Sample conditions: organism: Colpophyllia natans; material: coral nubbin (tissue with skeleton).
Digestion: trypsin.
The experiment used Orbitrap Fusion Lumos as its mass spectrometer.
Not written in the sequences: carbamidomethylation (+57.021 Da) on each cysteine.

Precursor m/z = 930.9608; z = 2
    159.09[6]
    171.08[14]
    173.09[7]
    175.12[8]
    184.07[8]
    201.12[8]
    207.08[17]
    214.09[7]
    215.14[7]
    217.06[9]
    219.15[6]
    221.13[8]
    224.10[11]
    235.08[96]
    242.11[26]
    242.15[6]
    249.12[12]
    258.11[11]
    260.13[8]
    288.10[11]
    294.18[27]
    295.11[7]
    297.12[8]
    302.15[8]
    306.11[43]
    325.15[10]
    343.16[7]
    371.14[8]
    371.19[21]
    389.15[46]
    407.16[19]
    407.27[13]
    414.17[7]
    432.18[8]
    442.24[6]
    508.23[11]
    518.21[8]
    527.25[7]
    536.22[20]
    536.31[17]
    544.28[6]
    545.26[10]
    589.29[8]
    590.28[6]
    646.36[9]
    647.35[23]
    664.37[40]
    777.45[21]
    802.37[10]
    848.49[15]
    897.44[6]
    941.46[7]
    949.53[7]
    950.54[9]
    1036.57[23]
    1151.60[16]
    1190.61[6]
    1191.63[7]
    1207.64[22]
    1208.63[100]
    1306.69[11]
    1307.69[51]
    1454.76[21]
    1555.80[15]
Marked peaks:
y2 294.18
y3 407.27
y4 536.31
y5 664.37
y6 777.45
y7 848.49
y8 949.53
y9 1036.57
y10 1151.60
y11 1208.63
y12 1307.69
y13 1454.76
y14 1555.80
b2 235.08
b3 306.11
b4 407.16
y5-H2O 646.36
y5-NH3 647.35
y11-H2O 1190.61
b2-CH4SO 171.08
b2-H2O 217.06
b3-CH4SO 242.11
b3-H2O 288.10
b4-CH4SO 343.16
b4-H2O 389.15
b5-H2O 536.22
a2 207.08
internal-AT 173.09
internal-TF-CO 221.13
internal-IQ 242.15
internal-TF 249.12
internal-QE 258.11
internal-SAT 260.13
internal-IQE 371.19
Best candidate: M[+15.9949]SATFVGN[+0.9840]STAIQELFK
Est. probability: 99%
Molecular formula: C82H129N19O28S; Cleavages seen: 14 of 16; Measured neutral mass: 1859.907 Da